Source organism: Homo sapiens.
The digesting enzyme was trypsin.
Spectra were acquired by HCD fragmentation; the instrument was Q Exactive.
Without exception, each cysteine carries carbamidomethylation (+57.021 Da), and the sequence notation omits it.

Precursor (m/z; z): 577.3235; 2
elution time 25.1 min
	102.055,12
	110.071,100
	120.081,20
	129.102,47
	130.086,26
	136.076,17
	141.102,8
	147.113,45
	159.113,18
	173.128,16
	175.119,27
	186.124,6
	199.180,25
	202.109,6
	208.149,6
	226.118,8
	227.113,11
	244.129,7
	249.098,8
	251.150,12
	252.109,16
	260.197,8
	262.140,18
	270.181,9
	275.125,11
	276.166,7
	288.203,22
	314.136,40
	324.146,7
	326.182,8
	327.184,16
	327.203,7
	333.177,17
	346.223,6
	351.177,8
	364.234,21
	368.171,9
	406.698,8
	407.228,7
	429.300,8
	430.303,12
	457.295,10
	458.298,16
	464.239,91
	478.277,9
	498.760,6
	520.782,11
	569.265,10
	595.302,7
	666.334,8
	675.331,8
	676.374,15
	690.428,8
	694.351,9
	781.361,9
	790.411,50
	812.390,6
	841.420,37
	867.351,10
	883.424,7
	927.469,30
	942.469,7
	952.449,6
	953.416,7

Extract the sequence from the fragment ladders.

The precursor's neutral mass is 1152.632 Da, given m/z 577.3235 and charge 2+.

y series from the C-terminal end, starting value H2O + H+ (19.018):
y1 147.113: +128.095 = K
y2 262.140: +115.027 = D
y3 333.177: +71.037 = A
y? 676.374: +343.197 = a gap, not read here
y? 790.411: +114.037 = N
y? 927.469: +137.058 = H
MH+ minus the last y ion: 226.17 = perhaps L/I + L/I

b-ion ladder, read starting at the N-terminus, from a single proton (1.007):
b? 364.234: +363.227 = a gap, not read here
b? 478.277: +114.043 = N
b? 690.428: +212.151 = a gap consistent with L/I + V

Given the precursor mass, the b ion at 690.428 and the y ion at 333.177 break bonds that are 131.04 apart: M

From these steps alone: [226.17]HN[212.151]MADK.

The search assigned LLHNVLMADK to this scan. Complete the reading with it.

226.17 = LL (calculated 226.168)
212.151 = VL (calculated 212.152)
Total: 1152.633 Da calculated, 1152.632 Da from the precursor.

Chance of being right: 99%
Fragment assignments: 110.071 is immonium H, 464.239 is y8++, 790.411 is y7, 129.102 is y1-H2O, 147.113 is y1, 927.469 is y8, 130.086 is y1-NH3, 199.180 is a2, 364.234 is b3, 262.140 is y2, 333.177 is y3, 252.109 is int. HN, 676.374 is y6, 251.150 is int. LH, 520.782 is y9++, 478.277 is b4, 690.428 is b6, 351.177 is int. HNV, 327.203 is int. NVL, 244.129 is y2-H2O, 346.223 is b3-H2O